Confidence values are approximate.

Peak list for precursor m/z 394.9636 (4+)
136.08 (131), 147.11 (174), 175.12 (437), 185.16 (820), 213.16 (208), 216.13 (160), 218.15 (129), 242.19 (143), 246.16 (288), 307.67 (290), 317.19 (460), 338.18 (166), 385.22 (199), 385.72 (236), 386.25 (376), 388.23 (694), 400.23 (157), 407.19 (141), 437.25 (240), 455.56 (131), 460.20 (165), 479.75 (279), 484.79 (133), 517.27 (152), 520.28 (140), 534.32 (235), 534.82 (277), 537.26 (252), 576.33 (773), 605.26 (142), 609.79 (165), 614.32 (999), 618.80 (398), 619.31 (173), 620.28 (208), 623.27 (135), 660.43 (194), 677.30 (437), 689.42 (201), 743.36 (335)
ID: VIKYN(+0.98)SKEPEAAAR (confident, 98%)
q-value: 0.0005
Order taken from the database: V1-I2, S6-K7
Identified fragments: immonium Y (136.08) | y1 (175.12) | a2 (185.16) | b2 (213.16) | internal SK (216.13) | internal IK (242.19) | y2 (246.16) | y6++ (307.67) | y3 (317.19) | y4 (388.23) | internal KYN(+0.98) (407.19) | y12+++ (455.56) | internal N(+0.98)SKE (460.20) | y9++ (479.75) | y5 (517.27) | internal IKYN(+0.98) (520.28) | y10++ (537.26) | y11-H2O++ (609.79) | y6 (614.32) | y11++ (618.80) | y7 (743.36)

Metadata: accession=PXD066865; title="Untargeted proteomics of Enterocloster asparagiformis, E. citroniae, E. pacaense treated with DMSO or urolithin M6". Experimental condition: material: cell lysate; treatment: vehicle (DMSO); time: 4 h. Enzyme: trypsin. Analysis was carried out on Orbitrap Fusion.